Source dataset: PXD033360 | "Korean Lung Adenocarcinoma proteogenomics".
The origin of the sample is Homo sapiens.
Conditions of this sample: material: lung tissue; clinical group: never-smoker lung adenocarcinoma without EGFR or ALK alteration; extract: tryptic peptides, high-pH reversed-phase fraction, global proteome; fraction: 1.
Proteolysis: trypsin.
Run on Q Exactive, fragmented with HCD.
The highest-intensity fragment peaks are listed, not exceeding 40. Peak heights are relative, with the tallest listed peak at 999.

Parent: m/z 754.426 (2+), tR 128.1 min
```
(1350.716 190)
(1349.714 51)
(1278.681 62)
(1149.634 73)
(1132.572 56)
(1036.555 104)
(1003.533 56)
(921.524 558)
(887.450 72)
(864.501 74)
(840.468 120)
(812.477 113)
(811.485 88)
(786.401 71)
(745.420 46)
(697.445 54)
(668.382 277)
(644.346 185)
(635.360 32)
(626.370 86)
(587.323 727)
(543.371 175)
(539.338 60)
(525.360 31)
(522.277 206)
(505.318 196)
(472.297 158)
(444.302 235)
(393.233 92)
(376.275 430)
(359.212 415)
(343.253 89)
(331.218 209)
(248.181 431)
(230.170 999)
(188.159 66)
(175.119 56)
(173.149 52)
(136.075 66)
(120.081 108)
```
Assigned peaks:
imm. Y: 136.075
tag ion: 230.170
a1+: 331.218
b1+: 359.212
y1+: 376.275
a2+: 444.302
b2+: 472.297
y2+: 505.318
b3+: 587.323
b4+: 644.346
y3+: 668.382
precursor-H2O++: 745.420
a6+: 812.477
b6+: 840.468
y5+: 864.501
y6+: 921.524
b7+: 1003.533
y7+: 1036.555
b8+: 1132.572
y8+: 1149.634
Candidates:
* [+229.1629]-ELDGPVYEK[+229.1629] | 99%
PTMs: a TMT 6/10/11-plex tag on the N-terminus and a TMT 6/10/11-plex tag on K9
Molecular formula: C63[13C]8H112N12[15N]2O21
Intensity explained: 71%
Backbone bonds with an ion: 7 of 8
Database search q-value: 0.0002
From protein: SLIT-ROBO Rho GTPase-activating protein 1 (SRGAP1, Q7Z6B7)
Stretches of unproven order: P5-V6